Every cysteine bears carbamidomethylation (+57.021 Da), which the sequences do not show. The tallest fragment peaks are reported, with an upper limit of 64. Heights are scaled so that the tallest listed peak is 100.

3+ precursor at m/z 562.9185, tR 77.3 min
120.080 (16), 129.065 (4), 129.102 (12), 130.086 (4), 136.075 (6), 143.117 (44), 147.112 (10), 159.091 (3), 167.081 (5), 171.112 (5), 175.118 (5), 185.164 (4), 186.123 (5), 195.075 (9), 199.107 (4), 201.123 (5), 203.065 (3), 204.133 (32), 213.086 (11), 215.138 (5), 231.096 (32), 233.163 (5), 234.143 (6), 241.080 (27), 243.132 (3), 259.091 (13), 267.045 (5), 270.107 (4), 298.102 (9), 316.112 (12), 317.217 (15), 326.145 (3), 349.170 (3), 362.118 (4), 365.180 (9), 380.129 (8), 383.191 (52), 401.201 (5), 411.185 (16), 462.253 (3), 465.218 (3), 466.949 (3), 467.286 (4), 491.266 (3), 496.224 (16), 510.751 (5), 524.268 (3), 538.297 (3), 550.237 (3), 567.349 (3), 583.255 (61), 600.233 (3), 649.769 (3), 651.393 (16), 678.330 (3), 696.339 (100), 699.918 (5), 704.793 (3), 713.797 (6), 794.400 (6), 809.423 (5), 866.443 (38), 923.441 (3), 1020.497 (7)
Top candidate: no peptide assigned
Precursor neutral mass: 1685.734 Da

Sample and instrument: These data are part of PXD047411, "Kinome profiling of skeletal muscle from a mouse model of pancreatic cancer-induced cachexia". The sample under study is from Mus musculus. Experimental condition: strain: C57BL/6J; material: quadriceps muscle; extract: multiplexed kinase inhibitor bead enrichment. Digestion enzyme: trypsin. Recorded with HCD fragmentation (instrument: Q Exactive HF).